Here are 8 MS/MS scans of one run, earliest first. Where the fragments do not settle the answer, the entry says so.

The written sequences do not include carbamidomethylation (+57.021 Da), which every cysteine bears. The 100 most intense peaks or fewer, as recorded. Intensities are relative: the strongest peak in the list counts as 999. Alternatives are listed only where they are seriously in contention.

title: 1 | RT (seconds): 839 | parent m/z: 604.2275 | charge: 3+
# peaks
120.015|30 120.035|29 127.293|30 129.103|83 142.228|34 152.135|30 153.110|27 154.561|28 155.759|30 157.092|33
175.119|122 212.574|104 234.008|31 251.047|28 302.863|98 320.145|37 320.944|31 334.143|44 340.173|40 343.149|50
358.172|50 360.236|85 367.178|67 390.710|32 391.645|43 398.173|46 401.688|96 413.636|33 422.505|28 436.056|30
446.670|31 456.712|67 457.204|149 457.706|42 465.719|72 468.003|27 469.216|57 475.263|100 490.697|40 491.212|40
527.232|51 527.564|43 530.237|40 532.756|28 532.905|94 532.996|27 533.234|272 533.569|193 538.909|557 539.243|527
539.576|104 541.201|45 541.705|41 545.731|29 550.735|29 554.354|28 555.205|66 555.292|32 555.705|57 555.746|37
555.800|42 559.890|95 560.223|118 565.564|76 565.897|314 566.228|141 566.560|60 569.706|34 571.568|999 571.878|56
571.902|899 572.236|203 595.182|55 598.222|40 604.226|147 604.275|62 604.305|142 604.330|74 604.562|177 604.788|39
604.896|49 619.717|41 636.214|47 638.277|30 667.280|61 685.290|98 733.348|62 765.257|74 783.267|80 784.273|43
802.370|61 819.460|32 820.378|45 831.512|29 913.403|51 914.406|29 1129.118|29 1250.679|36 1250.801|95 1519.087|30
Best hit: GRGS(+79.97)ESEQS(+79.97)EEDGKR (prob. 98%)
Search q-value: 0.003
Interpreted peaks: precursor-98^3 571.57; precursor-98^3 M+1 571.90; precursor-98^3 M+2 572.24; precursor^3 604.23; y1 175.12; y4 475.26; b7-98 685.29; y7-98^2 401.69; y3 360.24; b7 783.27; b7-18 765.26; y8-98^2 465.72; y6^2 367.18; y6 733.35; y7-98 802.37; b5-98 469.22; b10-18^2 595.18; b7-98^2 343.15; y6-18^2 358.17; b6-18 636.21; b7 M+1 784.27; b11-98^2 619.72; precursor-18^3 598.22; b4-98 340.17; y9-98^2 530.24; y11-98^2 638.28

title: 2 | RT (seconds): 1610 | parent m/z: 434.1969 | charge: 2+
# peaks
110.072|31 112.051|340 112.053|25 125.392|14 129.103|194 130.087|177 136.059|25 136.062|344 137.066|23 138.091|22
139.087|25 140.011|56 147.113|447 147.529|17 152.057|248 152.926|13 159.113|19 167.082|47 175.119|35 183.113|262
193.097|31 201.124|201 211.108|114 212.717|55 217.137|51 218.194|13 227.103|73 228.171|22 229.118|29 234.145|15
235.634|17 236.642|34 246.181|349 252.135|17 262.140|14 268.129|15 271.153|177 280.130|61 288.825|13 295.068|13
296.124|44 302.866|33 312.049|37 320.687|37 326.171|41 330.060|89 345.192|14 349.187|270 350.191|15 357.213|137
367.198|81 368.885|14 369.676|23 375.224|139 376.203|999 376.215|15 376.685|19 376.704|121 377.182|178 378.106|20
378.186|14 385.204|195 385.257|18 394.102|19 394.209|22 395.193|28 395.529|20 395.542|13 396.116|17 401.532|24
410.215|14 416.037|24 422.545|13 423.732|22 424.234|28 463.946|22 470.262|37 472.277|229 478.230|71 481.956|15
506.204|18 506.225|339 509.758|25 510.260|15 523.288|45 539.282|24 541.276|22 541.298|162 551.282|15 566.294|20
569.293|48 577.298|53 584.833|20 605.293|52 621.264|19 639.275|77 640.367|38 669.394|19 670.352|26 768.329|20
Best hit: no confident match

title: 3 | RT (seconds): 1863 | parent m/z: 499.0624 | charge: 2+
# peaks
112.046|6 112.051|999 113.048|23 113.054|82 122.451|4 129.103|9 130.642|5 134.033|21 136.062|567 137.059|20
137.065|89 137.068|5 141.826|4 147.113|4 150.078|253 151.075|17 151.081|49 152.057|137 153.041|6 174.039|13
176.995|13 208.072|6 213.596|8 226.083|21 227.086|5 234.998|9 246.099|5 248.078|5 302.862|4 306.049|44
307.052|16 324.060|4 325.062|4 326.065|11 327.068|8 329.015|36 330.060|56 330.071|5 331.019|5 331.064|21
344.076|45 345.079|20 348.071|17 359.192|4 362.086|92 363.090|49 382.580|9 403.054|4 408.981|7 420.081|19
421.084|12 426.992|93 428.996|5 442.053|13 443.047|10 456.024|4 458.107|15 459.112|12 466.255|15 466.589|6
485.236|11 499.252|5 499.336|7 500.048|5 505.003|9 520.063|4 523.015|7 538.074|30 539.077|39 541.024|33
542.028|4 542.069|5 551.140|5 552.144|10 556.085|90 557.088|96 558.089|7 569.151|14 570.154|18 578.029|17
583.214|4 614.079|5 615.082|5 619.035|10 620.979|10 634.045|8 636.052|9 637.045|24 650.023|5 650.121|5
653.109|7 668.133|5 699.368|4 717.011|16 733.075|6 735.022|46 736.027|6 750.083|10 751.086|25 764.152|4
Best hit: unidentified

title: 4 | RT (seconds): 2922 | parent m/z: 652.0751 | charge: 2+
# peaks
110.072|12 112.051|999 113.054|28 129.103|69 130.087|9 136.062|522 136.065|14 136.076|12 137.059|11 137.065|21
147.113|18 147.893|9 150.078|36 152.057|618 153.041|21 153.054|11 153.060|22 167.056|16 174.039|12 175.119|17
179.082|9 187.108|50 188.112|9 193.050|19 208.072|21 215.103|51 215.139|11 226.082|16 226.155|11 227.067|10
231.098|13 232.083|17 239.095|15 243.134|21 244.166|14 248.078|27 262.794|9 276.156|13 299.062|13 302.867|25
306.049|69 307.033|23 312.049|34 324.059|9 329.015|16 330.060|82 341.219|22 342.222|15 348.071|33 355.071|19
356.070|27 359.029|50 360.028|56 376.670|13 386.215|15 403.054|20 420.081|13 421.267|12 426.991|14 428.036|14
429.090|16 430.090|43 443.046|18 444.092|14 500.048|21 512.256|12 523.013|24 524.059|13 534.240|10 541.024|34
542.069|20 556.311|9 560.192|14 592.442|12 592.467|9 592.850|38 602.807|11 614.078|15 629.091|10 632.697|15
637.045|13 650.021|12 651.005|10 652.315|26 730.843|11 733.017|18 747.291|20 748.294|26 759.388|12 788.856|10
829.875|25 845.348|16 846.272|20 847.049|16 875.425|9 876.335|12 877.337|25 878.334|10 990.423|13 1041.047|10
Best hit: unidentified

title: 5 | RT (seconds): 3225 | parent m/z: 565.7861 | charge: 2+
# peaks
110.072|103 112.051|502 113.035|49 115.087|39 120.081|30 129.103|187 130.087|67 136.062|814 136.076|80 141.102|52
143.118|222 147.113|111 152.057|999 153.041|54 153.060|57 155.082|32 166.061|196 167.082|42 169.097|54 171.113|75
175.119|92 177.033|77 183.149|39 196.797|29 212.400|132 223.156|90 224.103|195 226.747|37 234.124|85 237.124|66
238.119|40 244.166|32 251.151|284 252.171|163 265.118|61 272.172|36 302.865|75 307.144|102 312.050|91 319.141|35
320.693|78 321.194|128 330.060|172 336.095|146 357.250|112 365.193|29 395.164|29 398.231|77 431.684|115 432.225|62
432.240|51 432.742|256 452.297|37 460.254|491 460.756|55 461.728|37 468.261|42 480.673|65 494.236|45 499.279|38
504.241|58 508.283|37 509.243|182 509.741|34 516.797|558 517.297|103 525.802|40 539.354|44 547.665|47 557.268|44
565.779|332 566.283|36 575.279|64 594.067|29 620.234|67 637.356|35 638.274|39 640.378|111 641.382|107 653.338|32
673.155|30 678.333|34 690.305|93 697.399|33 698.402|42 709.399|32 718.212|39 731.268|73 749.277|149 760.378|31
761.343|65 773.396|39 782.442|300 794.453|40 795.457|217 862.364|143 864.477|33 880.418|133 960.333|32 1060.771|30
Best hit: IHNELS(+79.97)PLK (prob. 90%)
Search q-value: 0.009
Interpreted peaks: precursor-98^2 516.80; y8-98^2 460.25; y7-98 782.44; b2 251.15; y1-18 129.10; y8^2 509.24; y7 880.42; y3 357.25; y1 147.11; precursor-98^2 M+1 517.30; imm H 110.07; a2 223.16; y1-17 130.09; y8-98^2 M+1 460.76; b4 494.24; precursor-17^2 557.27; y5-98 539.35; b7-98 773.40; y8^2 M+1 509.74; b3 365.19

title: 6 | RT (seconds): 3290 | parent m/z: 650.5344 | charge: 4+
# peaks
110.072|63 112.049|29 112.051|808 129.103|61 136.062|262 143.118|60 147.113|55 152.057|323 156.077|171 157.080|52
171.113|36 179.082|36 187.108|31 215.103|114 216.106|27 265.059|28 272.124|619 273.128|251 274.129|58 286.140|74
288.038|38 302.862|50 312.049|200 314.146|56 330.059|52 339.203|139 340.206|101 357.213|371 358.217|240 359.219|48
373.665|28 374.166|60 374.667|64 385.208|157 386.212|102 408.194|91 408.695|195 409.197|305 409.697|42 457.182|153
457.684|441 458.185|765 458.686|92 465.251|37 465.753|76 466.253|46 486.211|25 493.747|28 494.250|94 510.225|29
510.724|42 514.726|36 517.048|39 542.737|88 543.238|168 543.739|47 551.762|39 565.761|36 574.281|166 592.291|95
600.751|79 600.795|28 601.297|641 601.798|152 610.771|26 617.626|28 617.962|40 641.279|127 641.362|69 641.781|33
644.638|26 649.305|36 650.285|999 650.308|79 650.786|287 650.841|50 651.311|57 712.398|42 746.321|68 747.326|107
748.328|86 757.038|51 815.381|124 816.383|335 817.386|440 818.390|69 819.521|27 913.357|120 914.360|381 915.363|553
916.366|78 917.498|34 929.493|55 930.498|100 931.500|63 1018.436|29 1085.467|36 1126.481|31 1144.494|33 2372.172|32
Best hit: no confident match

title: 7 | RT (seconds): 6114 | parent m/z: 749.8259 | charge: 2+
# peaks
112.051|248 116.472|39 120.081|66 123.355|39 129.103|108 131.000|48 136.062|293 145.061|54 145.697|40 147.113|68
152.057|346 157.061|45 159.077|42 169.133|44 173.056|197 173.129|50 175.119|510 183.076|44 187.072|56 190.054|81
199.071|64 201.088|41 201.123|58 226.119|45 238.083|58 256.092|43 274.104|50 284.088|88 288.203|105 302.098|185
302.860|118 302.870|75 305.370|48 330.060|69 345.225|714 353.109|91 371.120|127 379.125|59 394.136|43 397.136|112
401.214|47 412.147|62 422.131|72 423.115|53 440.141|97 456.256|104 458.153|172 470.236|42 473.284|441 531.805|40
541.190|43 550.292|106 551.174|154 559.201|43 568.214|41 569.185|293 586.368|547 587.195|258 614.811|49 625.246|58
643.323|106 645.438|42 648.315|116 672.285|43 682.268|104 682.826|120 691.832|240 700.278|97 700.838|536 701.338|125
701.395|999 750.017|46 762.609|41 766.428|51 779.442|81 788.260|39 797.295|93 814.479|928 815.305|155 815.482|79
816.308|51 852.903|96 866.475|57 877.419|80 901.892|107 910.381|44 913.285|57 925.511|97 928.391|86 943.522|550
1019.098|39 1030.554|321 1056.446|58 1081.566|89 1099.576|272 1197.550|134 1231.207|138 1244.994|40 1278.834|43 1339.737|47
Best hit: no confident match

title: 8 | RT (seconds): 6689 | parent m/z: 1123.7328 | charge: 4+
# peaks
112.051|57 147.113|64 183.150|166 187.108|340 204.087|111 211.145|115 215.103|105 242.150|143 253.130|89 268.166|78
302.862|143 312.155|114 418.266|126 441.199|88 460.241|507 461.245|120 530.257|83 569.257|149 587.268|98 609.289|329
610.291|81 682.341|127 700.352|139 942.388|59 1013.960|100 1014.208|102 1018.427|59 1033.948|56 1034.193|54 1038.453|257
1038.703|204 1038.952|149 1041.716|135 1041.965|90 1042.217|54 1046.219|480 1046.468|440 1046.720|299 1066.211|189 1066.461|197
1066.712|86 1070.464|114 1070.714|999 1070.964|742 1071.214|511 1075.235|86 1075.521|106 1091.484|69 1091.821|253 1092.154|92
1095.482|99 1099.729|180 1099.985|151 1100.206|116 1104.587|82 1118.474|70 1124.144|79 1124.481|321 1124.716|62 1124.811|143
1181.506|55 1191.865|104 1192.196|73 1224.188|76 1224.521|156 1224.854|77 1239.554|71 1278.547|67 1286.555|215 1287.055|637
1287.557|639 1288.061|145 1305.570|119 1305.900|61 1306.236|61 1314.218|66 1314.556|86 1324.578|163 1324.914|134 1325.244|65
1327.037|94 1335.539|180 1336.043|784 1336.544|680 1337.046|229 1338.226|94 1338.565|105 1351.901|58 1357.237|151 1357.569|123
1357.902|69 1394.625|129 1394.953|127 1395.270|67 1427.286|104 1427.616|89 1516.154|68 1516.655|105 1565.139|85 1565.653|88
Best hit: unassigned

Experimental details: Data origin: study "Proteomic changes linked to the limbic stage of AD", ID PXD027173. Sample organism: Homo sapiens. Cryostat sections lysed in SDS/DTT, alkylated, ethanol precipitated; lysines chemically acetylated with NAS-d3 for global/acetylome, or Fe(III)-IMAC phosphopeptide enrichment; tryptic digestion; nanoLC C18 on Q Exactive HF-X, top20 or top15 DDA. Conditions of this sample: material: brain tissue, entorhinal cortex; clinical group: Alzheimer's disease (Braak stage III-IV); extract: Fe(III)-IMAC phosphopeptide enrichment. Peptides were produced with trypsin as the protease. The experiment used HCD for fragmentation.